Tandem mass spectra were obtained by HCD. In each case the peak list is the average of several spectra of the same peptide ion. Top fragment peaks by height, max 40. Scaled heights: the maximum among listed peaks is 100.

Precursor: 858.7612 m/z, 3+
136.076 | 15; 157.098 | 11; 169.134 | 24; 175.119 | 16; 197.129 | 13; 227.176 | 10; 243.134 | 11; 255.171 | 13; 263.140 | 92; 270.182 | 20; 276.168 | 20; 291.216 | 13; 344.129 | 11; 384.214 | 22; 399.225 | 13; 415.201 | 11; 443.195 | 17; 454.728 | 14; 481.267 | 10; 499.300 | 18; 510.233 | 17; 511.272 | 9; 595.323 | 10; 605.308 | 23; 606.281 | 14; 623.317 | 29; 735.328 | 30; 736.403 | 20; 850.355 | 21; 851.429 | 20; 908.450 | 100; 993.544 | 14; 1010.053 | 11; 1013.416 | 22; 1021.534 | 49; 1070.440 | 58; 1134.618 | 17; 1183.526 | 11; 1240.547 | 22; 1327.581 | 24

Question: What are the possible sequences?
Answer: [+144.1021]-YDSIIDGILLSGLGYDESNETR
Match probability: 99%
Lower-ranked matches: nothing close

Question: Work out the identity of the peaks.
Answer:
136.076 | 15 imm. Y; 157.098 | 11 unknown; 169.134 | 24 unknown; 175.119 | 16 y1; 197.129 | 13 unknown; 227.176 | 10 internal II; 243.134 | 11 unknown; 255.171 | 13 unknown; 263.140 | 92 unknown; 270.182 | 20 unknown; 276.168 | 20 y2; 291.216 | 13 unknown; 344.129 | 11 unknown; 384.214 | 22 unknown; 399.225 | 13 internal IIDG; 415.201 | 11 unknown; 443.195 | 17 unknown; 454.728 | 14 unknown; 481.267 | 10 unknown; 499.300 | 18 unknown; 510.233 | 17 b3; 511.272 | 9 unknown; 595.323 | 10 a4; 605.308 | 23 b4-H2O; 606.281 | 14 y5; 623.317 | 29 b4; 735.328 | 30 y6; 736.403 | 20 b5; 850.355 | 21 y7; 851.429 | 20 b6; 908.450 | 100 b7; 993.544 | 14 a8; 1010.053 | 11 unknown; 1013.416 | 22 y8; 1021.534 | 49 b8; 1070.440 | 58 y9; 1134.618 | 17 b9; 1183.526 | 11 y10; 1240.547 | 22 y11; 1327.581 | 24 y12

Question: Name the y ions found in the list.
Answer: y1, y2, y5, y6, y7, y8, y9, y10, y11 and y12.

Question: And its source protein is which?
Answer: Queuine tRNA-ribosyltransferase-like protein (PF14_0322, Q8ILC2), residues 206 to 227.

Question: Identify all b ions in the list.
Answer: b3, b4, b5, b6, b7, b8 and b9.

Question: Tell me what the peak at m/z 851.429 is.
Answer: m/z 851.429 is labelled b6, which refers to the first 6 residues (YDSIID), charge 1+.